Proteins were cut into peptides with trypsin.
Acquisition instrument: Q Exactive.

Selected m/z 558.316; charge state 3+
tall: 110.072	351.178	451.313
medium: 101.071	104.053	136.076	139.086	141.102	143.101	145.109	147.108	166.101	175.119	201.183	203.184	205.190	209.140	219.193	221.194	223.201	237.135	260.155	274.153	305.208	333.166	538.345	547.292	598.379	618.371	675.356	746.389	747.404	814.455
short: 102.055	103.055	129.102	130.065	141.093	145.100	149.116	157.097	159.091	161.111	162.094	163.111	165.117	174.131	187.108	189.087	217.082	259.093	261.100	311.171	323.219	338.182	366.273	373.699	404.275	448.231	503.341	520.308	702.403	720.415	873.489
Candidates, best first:
- HVNPVQALSEFK[iTRAQ8plex] 99%
Intensity explained: 47%
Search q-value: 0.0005
Measured neutral mass: 1671.926 Da
Order taken from the database: H1-V2, S9-E10
Fragment annotation: {"y(1)": 451.313, "imm H": 110.072, "b(3)": 351.178, "imm Q": 101.071, "y(2)": 598.379, "b(3)-H2O": 333.166, "b(7)": 746.389, "b(6)": 675.356, "b(5)": 547.292, "b(5)^2+": 274.153, "b(2)": 237.135, "y(4)": 814.455, "a(2)": 209.140, "b(6)^2+": 338.182, "b(7)^2+": 373.699, "int. SE": 217.082, "imm E": 102.055, "b(4)": 448.231, "int. VNP": 311.171, "int. SE-CO": 189.087}